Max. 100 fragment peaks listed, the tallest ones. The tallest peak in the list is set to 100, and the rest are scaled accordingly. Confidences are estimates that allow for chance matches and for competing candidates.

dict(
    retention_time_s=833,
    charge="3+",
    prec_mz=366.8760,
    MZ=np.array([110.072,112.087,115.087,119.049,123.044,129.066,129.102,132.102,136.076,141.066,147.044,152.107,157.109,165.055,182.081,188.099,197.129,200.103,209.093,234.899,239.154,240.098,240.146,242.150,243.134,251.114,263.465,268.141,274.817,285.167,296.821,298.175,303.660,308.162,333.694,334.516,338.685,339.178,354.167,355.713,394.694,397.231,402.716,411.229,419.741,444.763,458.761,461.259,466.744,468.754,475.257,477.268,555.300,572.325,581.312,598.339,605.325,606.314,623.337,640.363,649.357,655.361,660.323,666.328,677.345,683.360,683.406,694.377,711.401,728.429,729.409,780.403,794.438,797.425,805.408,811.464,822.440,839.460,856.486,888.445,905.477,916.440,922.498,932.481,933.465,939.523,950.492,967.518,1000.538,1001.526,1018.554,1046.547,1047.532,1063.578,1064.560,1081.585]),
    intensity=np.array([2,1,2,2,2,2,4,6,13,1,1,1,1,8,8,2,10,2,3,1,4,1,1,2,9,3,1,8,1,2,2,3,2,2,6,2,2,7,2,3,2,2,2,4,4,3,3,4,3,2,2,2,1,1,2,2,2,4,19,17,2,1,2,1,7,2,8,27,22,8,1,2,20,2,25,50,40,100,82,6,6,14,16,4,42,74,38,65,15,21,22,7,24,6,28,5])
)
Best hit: QRAQRAQQL
Certainty: 99%
Competing matches: none
PTMs: none
Formula: C44H79N19O14
Theoretical neutral mass: 1097.6054 Da
Precursor mass error: +0.7 ppm
Matched intensity: 50%
Cleavages seen: 5 of 8
Measured neutral mass: 1097.606 Da
What each peak is:
132.102	y1
285.167	b2
640.363	b5
711.401	b6
839.460	b7
967.518	b8
242.150	y2-H2O
243.134	y2-NH3
797.425	y7-NH3
477.268	y8-NH3²⁺
268.141	b2-NH3
339.178	b3-NH3
623.337	b5-NH3
694.377	b6-NH3
822.440	b7-NH3
411.229	b7-H2O²⁺
950.492	b8-NH3
475.257	b8-H2O²⁺
683.406	a6
811.464	a7
939.523	a8
112.087	imm(R-NH3)

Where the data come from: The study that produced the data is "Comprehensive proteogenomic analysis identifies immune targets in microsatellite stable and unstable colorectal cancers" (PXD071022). Sample origin: Homo sapiens. Experimental condition: material: primary tumor tissue (colon); clinical group: colorectal adenocarcinoma; extract: HLA class I peptides (W6/32 immunoprecipitation). Sample preparation did not include digestion with a protease. MS/MS acquired on Orbitrap Ascend.